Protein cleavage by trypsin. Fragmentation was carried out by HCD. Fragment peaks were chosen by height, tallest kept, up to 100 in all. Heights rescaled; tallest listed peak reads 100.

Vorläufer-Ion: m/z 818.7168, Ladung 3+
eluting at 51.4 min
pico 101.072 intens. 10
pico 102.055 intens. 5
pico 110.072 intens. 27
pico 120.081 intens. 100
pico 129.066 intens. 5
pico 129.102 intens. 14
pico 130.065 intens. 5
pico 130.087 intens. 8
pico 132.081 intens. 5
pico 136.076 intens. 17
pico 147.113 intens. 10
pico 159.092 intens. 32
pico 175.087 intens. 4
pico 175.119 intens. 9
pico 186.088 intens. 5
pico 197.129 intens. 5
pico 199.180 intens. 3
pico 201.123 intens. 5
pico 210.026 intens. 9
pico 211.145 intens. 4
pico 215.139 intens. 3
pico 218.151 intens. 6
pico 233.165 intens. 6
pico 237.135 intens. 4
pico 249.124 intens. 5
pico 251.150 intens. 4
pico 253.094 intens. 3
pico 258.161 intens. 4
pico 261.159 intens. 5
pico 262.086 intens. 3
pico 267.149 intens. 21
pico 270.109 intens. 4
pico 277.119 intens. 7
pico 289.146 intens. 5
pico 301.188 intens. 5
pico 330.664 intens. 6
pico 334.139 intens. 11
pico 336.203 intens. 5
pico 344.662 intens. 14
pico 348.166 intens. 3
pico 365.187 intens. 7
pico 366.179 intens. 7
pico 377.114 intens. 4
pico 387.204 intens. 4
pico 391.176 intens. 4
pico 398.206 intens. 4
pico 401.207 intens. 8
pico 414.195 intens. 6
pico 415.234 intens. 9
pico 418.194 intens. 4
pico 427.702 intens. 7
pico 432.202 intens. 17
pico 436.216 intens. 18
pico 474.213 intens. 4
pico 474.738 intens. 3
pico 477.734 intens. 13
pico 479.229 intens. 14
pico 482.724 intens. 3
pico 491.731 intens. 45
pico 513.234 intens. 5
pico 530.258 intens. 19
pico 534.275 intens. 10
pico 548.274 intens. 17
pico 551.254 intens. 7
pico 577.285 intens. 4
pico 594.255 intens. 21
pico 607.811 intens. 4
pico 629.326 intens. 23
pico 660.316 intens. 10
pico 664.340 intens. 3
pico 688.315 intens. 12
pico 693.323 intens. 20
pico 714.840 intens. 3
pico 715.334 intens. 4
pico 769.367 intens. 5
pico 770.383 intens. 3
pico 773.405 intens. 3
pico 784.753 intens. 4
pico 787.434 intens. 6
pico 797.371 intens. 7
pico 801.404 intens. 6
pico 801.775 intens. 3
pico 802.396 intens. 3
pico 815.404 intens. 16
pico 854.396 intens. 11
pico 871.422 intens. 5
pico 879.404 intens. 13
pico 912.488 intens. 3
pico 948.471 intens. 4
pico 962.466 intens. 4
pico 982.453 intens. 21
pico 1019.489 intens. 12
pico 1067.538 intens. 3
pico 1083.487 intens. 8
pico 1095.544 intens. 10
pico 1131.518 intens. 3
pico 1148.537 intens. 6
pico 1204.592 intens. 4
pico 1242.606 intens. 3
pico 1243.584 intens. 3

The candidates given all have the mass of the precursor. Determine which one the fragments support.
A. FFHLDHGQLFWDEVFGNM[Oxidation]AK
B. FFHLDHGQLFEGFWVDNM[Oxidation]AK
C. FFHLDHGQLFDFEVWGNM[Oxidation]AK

Candidate B: FFHLDHGQLFEGFWVDNM[Oxidation]AK. The matched b and y ions number 16 for A, 20 for B and 15 for C.

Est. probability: 0.99
Annotated peaks: 120.08 immonium F | 491.73 b8 2+ | 159.09 immonium W | 110.07 immonium H | 629.33 y6-CH4SO | 982.45 b8 | 594.26 y5 | 267.15 a2 | 693.32 y6 | 530.26 y5-CH4SO | 548.27 b9 2+ | 432.20 b3 | 815.40 y7-CH4SO | 129.10 y1-H2O | 479.23 y4 | 879.40 y7 | 334.14 FEG internal | 854.40 b7 | 101.07 immonium Q | 147.11 y1 | 660.32 b5 | 1095.54 b9 | 1083.49 y9 | 130.09 y1-NH3 | 365.19 y3 | 366.18 HLD internal | 797.37 b6 | 277.12 FE internal | 427.70 b7 2+ | 1148.54 y10-CH4SO | 330.66 b5 2+ | 233.17 LF-CO internal | 414.20 b3-H2O | 218.15 y2 | 186.09 GQ internal | 249.12 FE-CO internal | 261.16 LF internal | 102.06 immonium E | 301.19 y3-CH4SO | 201.12 y2-NH3 | 391.18 GFW internal | 251.15 HL internal | 377.11 DNM[Oxidation] internal | 482.72 b8-H2O 2+ | 1067.54 a9 | 262.09 NM[Oxidation] internal | 253.09 DH internal | 714.84 b12 2+ | 1242.61 b10